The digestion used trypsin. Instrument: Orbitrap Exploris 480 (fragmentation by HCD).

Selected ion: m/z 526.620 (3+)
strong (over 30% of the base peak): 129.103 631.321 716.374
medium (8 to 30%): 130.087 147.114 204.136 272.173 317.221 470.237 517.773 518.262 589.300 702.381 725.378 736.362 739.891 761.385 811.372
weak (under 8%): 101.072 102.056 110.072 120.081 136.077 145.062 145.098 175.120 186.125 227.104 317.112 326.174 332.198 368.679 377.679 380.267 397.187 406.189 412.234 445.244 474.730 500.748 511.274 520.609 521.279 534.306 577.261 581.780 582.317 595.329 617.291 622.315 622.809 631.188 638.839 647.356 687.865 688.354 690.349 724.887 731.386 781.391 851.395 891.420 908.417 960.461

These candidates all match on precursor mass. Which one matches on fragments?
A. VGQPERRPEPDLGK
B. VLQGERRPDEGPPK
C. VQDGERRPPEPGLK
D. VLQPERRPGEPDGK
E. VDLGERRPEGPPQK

Candidate A: VGQPERRPEPDLGK.

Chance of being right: 99%
What each peak is:
147.11	y1+
204.14	y2+
317.22	y3+
534.31	y9++
647.36	y11++
739.89	y13++
412.23	b7++
631.32	b11++
687.87	b12++
716.37	b13++
130.09	y1-NH3+
186.13	y2-H2O+
638.84	y11-NH3++
702.38	y12-H2O++
731.39	y13-NH3++
622.32	b11-H2O++
622.81	b11-NH3++
129.10	a2+
227.10	PE internal
326.17	PDL internal
101.07	Imm-Q
102.06	Imm-E
Likely interfering peptide: GSGDFAGEQGK (2+), giving b2+ 145.06, b4+ 317.11, y3+ 332.20, y5+ 518.26, y6+ 589.30, y8+ 851.40, y9+ 908.42